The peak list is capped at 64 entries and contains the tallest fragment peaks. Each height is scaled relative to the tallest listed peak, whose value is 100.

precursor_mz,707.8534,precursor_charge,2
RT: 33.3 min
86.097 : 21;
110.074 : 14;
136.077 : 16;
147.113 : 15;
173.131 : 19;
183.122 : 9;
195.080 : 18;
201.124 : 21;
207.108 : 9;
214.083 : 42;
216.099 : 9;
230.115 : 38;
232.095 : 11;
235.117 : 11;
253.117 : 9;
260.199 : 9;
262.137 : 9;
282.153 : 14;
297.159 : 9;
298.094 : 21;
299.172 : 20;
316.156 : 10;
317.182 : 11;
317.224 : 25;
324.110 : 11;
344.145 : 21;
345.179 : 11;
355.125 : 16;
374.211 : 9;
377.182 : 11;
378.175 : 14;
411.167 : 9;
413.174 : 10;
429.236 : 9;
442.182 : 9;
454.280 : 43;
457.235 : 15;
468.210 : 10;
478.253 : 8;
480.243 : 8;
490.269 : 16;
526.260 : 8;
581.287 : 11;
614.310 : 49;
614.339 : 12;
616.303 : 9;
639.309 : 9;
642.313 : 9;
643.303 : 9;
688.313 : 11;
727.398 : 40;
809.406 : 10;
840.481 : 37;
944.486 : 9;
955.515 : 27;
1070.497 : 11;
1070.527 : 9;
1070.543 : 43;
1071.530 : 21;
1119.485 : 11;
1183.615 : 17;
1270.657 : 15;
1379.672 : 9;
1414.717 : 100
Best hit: GSSLDDLIC(cam)HGLK, 0.99
Mods: carbamidomethylation on C9 | Molecular formula: C59H99N17O21S | Calculated mass: 1413.6922 Da | Bonds covered: 11 of 12 | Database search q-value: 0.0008 | Source protein: Putative cyclin-H (MS3_07240, A0A095A063) | Species: Schistosoma haematobium | Residues the ladder does not order: G1-S2
Ions assigned:
mz,ion
1414.717,p
614.310,y5
454.280,y4
214.083,b3-H2O
727.398,y6
840.481,y7
955.515,y8
317.224,y3
344.145,LDD internal
86.097,L/I immonium
1183.615,y10
457.235,LDDL internal
1270.657,y11
147.113,y1
110.074,H immonium
688.313,b7
345.179,b4
232.095,b3
317.182,a4
1070.527,y9
260.199,y2
478.253,y8²⁺

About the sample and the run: This sample is of Schistosoma haematobium origin. Adult/egg ES from 72 h serum-free Basch culture, tegument by freeze/thaw/vortex, SEA by urea/SDS lysis; OFFGEL fractionation (24 fractions) or in-solution trypsin digest; C18 nanoLC, TripleTOF 5600 DDA (IDA, top 20). The sample: run type: fraction series; strain: Egyptian strain; extract: OFFGEL fraction, trypsin digest; fraction: 8. The digestion used trypsin. Acquisition instrument: TripleTOF 5600.